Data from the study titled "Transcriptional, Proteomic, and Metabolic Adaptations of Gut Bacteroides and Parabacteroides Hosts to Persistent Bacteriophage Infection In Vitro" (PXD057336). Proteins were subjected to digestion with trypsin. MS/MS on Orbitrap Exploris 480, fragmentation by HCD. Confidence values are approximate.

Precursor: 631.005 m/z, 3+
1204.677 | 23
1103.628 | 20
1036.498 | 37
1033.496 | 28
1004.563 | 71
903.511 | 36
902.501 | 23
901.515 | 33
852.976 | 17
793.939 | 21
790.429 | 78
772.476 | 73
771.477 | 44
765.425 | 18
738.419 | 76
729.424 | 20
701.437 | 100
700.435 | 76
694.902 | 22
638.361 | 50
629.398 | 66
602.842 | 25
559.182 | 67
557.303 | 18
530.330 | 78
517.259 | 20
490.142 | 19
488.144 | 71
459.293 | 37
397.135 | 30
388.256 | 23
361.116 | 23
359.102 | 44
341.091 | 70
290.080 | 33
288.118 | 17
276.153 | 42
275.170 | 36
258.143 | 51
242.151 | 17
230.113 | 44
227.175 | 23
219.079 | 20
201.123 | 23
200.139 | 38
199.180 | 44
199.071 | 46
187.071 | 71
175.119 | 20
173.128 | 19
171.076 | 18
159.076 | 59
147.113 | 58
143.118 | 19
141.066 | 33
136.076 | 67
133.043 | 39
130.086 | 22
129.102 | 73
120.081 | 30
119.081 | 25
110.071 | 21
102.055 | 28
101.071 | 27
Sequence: GETQSLATVTLGTKLDEK (confident)
Modified residues: none | Elemental formula: C80H139N21O31 | Backbone bonds with an ion: 12 of 17 | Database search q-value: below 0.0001 | Protein: Polyribonucleotide nucleotidyltransferase (pnp, A0A6N2RIY3) | Protein positions: 350-367 | Neutral mass: 1889.993 Da
Peak annotations:
101.071 imm(Q)
102.055 imm(E)
129.102 y1-H2O
130.086 y1-NH3
147.113 y1
159.076 a2
187.071 b2
258.143 y2-H2O
276.153 y2
288.118 b3
602.842 y11++
638.361 y12++
694.902 y13++
738.419 y14++
790.429 y7
793.939 y15-NH3++
852.976 y16++
903.511 y8
1004.563 y9
1103.628 y10
1204.677 y11